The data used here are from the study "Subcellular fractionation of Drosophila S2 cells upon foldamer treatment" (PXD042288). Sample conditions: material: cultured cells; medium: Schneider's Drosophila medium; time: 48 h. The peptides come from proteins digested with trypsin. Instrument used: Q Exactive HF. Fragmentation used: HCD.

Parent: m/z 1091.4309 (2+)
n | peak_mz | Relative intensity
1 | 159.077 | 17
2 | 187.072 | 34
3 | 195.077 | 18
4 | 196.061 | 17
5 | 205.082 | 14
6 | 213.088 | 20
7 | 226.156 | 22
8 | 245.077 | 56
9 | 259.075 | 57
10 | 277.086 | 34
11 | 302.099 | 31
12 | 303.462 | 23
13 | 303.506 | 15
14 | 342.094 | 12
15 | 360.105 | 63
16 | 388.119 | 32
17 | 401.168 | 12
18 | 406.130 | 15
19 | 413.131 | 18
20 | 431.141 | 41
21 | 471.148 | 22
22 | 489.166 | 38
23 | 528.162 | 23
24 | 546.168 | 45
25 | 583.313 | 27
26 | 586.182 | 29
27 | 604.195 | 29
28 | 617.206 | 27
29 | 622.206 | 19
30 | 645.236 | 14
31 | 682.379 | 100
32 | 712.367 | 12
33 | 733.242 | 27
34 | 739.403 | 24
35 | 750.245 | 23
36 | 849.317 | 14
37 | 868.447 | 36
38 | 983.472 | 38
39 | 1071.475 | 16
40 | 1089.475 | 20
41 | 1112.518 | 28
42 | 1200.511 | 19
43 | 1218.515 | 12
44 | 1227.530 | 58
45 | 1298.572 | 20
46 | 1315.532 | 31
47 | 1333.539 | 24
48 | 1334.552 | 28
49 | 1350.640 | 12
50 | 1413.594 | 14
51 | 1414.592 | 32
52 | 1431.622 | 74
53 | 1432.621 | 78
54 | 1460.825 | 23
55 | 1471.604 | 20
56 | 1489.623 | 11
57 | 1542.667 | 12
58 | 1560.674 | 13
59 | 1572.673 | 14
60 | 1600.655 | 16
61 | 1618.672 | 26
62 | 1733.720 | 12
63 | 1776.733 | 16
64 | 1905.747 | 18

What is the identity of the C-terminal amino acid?
It is aspartate (D).

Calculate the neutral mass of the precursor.
The expression (m/z − 1.00728) × 2 evaluates to 2180.847 Da.

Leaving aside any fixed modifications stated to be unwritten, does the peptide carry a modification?
Yes, it carries oxidation on M2.

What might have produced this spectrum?
EM(ox)ETDEPKIEDVGEDEDAD (near certain, 99%)

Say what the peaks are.
m/z 187.07: y2-H2O+
m/z 205.08: y2+
m/z 213.09: b2-CH4SO+
m/z 226.16: internal-PK
m/z 245.08: internal-DE
m/z 259.08: b2-H2O+
m/z 277.09: b2+
m/z 302.10: y3-H2O+
m/z 342.09: internal-DED-H2O
m/z 360.11: internal-DED
m/z 388.12: b3-H2O+
m/z 401.17: internal-EDVG
m/z 406.13: b3+
m/z 431.14: y4-H2O+
m/z 489.17: b4-H2O+
m/z 546.17: y5-H2O+
m/z 583.31: internal-PKIED
m/z 604.20: b5-H2O+
m/z 622.21: b5+
m/z 682.38: internal-PKIEDV
m/z 733.24: b6-H2O+
m/z 750.25: y7+
m/z 849.32: y8+
m/z 1071.48: b9-H2O+
m/z 1089.48: b9+
m/z 1200.51: b10-H2O+
m/z 1218.52: b10+
m/z 1315.53: b11-H2O+
m/z 1333.54: b11+
m/z 1334.55: y12+
m/z 1413.59: y13-H2O+
m/z 1414.59: b12-H2O+
m/z 1431.62: y13+
m/z 1432.62: b12+
m/z 1471.60: b13-H2O+
m/z 1489.62: b13+
m/z 1542.67: y14-H2O+
m/z 1560.67: y14+
m/z 1600.66: b14-H2O+
m/z 1618.67: b14+
m/z 1733.72: b15+
m/z 1776.73: y16+
m/z 1905.75: y17+

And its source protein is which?
Heat shock protein 83 (Hsp83, P02828), residues 235 to 253.

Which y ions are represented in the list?
y2, y7, y8, y12, y13, y14, y16 and y17.

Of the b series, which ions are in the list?
b2, b3, b5, b9, b10, b11, b12, b13, b14 and b15.

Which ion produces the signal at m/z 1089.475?
m/z 1089.475 is b9+: the first 9 residues (EMETDEPKI), charge 1+.